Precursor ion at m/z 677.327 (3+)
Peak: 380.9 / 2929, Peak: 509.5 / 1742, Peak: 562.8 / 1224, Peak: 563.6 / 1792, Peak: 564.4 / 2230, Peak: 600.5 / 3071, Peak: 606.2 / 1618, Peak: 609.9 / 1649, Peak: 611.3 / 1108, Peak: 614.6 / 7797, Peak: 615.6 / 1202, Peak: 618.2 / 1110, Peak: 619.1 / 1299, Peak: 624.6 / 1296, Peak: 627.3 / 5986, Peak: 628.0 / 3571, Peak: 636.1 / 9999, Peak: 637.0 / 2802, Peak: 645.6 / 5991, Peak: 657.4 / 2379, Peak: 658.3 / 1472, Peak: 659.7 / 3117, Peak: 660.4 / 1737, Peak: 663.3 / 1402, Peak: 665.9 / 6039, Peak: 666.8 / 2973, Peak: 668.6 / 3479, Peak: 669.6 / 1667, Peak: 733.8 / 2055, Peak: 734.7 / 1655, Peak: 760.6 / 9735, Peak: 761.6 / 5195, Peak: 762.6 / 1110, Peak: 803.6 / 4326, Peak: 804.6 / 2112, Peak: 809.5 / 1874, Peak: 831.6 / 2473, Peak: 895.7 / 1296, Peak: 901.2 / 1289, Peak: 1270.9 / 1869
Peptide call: VSHTSYQPNGQAPVSSTNR (fairly high)
Elemental formula: C84H132N28O31
Monoisotopic mass: 2028.9613 Da
Taxon: Selaginella moellendorffii
Stretches of unproven order: V1-Q7, P8-Q11, P13-V14, S15-R19
Peak assignments: 636.1 b12++ | 760.6 y7 | 614.6 y12++ | 761.6 y7 isotope | 803.6 b7 or y15++ | 600.5 b11++ | 380.9 y7++ | 831.6 y8 | 657.4 b6-H2O | 564.4 y5

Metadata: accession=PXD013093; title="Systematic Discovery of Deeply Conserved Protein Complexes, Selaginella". Species sampled: Selaginella moellendorffii. The sample: run type: fraction series; material: green tissue; extract: native protein extract, size exclusion chromatography; fraction: SEC fraction 23. The proteins underwent trypsin digestion. MS instrument: Orbitrap Fusion Lumos. MS2 resolution: low (0.5 m/z tolerance).